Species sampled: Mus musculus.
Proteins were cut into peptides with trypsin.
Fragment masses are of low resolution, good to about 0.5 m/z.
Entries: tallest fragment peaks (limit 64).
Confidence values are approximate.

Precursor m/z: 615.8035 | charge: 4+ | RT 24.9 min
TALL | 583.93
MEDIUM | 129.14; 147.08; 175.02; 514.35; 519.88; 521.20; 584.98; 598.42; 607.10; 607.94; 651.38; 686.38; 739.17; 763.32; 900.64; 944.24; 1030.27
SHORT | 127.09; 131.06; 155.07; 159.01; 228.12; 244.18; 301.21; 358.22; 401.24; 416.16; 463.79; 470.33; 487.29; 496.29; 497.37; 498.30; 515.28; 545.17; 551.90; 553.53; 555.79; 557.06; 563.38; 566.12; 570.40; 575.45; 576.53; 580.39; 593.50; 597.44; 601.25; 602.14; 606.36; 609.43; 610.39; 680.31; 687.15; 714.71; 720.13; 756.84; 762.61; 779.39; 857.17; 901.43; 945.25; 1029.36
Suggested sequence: SSAGTGLSSGKRPSQEEDAQSVGPK
How sure: 99%
Modified residues: none; Chemical formula: C99H166N32O41; Calculated mass: 2459.1888 Da; Error: -1.6 ppm; Matched intensity: 23%; Species: Mus musculus; Observed mass: 2459.185 Da; Stretches of unproven order: A3-T5, G6-L7, G10-Q20, S21-V22, P24-K25
What each peak is: 129.14 is y1-H2O | 147.08 is y1 or a2 | 175.02 is b2 | 228.12 is b3-H2O | 244.18 is y2 | 301.21 is y3 | 487.29 is y5 | 686.38 is y7 or y13^2+ | 857.17 is y16^2+ | 900.64 is y17^2+ | 944.24 is y18^2+ | 1029.36 is y20^2+